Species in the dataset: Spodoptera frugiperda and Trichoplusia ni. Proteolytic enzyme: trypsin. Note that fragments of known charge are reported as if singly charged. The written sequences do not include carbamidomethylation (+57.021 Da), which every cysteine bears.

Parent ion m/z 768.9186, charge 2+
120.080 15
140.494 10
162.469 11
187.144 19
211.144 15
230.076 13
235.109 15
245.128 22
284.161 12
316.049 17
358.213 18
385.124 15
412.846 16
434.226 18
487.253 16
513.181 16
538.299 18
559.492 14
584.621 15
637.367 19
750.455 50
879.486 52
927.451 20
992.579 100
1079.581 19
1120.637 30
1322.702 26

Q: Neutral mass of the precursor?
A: The value is 1535.823 Da, the product of (m/z − 1.00728) and 2.

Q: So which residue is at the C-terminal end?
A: R, arginine.

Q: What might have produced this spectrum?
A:
* LTSDGALEIVSLYR - high, 99%

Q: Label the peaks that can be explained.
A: 187.14 [a(2)+], 284.16 [b(3)-H2O+], 538.30 [y(4)+], 637.37 [y(5)+], 750.46 [y(6)+], 879.49 [y(7)+], 992.58 [y(8)+], 1120.64 [y(10)+], 1322.70 [y(12)+]

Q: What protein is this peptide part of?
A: Hemolin (LOC113507179, A0A7E5WY89, Trichoplusia ni), residues 2752 to 2765.

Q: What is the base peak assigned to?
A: m/z 992.579 is assigned as y(8)+, that is, the last 8 residues (LEIVSLYR), charge 1+.

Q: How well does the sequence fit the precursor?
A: The m/z should be 768.9170 in theory, so the error is +2.0 ppm.